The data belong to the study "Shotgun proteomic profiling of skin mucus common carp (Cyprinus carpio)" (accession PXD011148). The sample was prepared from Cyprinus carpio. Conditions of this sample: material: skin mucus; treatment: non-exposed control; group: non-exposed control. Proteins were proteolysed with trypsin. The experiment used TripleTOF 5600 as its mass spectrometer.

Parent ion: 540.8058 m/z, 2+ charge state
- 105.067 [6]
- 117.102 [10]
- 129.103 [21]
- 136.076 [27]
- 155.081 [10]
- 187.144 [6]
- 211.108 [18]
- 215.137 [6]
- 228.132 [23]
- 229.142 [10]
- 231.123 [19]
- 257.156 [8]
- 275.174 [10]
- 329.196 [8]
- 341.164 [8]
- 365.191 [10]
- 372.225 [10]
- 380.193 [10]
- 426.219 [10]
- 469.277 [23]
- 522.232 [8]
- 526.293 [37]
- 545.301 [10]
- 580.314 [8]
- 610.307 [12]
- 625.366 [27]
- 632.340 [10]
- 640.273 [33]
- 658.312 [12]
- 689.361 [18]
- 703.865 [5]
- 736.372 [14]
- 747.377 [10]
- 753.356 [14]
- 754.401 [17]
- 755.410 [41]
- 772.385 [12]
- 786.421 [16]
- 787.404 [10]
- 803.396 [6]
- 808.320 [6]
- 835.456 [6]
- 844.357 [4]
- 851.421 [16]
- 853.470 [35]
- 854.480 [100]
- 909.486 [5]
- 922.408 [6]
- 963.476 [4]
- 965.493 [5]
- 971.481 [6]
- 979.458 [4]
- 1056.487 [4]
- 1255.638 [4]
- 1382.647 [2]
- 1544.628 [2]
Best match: VQVEVGPPGAK
Conf.: 0.99
Elemental formula: C48H81N13O15
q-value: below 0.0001
Precursor neutral mass: 1079.597 Da
Stretches of unproven order: V1-Q2, G9-K11
Assigned peaks:
129.103  y1-H2O
211.108  b2-NH3
228.132  b2
275.174  y3
372.225  y4
469.277  y5
526.293  y6
625.366  y7
754.401  y8
835.456  y9-H2O
853.470  y9